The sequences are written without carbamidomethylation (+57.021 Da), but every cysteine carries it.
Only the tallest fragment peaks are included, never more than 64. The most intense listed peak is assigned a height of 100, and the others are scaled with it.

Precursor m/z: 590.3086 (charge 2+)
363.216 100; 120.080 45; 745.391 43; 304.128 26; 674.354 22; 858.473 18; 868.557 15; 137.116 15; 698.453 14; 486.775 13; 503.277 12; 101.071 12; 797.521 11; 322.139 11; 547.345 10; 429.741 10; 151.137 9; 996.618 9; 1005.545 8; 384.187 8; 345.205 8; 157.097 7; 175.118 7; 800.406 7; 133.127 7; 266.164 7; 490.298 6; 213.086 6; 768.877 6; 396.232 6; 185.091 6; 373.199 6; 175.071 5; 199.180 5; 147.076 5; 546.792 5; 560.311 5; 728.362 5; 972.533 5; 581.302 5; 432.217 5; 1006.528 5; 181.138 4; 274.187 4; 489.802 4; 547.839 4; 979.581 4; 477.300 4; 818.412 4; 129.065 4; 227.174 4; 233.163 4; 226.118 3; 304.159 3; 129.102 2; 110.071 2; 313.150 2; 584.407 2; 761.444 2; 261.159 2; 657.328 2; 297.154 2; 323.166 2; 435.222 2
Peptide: SSFLANKQER
Conf.: firm, 99%
Modified residues: none; Molecular formula: C50H82N16O17; Share of listed intensity explained: 44%; Cleavages seen: 9 of 9; Source protein: Kinesin-like protein KIF14 (KIF14, Q15058); Position in protein: 319-328; Precursor neutral mass: 1178.603 Da
Peak labels:
101.071	immonium Q
120.080	immonium F
147.076	a2
175.071	b2
175.118	y1
233.163	int(FL-CO)
261.159	int(FL)
304.128	b3-H2O
304.159	y2
322.139	b3
373.199	y6^2
429.741	y7^2
432.217	y3
435.222	b4
503.277	y8^2
546.792	y9^2
560.311	y4
581.302	precursor-H2O^2
657.328	y5-NH3
674.354	y5
728.362	y6-NH3
745.391	y6
858.473	y7
1005.545	y8

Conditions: The sample derives from Homo sapiens. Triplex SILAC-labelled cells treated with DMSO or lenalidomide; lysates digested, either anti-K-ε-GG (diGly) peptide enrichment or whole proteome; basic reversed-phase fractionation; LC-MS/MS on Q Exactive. Sample details: extract: whole proteome; method: triplex SILAC (light/medium/heavy), basic reversed-phase fractionation, Q Exactive; silac mix: light lenalidomide 1 uM, medium lenalidomide 10 uM, heavy DMSO; fraction: 18. The proteins had been digested by trypsin. Precursors were fragmented using HCD.